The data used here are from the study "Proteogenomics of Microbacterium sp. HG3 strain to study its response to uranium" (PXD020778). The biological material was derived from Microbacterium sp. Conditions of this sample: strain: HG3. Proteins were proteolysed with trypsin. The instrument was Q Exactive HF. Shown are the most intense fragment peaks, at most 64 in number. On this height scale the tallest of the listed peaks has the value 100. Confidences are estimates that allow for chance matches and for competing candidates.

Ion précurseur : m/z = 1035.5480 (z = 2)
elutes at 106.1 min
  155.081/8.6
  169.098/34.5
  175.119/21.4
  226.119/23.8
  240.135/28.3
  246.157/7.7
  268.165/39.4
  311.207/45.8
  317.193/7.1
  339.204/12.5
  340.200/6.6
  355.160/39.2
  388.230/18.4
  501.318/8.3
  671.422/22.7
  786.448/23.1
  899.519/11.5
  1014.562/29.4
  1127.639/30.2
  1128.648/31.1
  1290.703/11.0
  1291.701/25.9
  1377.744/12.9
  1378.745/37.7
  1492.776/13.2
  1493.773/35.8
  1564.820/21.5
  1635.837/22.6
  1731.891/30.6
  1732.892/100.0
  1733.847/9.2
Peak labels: y(1)+ = 175.119; internal GPA = 226.119; internal APA = 240.135; y(2)+ = 246.157; b(3)+ = 268.165; a(4)+ = 311.207; y(3)+ = 317.193; b(4)+ = 339.204; internal PAAD = 355.160; y(4)+ = 388.230; y(5)+ = 501.318; y(7)+ = 671.422; y(8)+ = 786.448; y(9)+ = 899.519; y(10)+ = 1014.562; y(11)+ = 1127.639; y(11)+ 13C = 1128.648; y(12)+ = 1290.703; y(13)+ = 1377.744; y(14)+ = 1492.776; y(17)+ = 1731.891
Best hit: IGPAPAADSYLDIDAVIAAAR (almost certain)
Mods: none | Monoisotopic mass: 2069.0793 Da | Share of listed intensity explained: 61% | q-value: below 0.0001 | Observed mass: 2069.081 Da | Order not shown by the fragments: I1-P3, P5-A7, A15-V16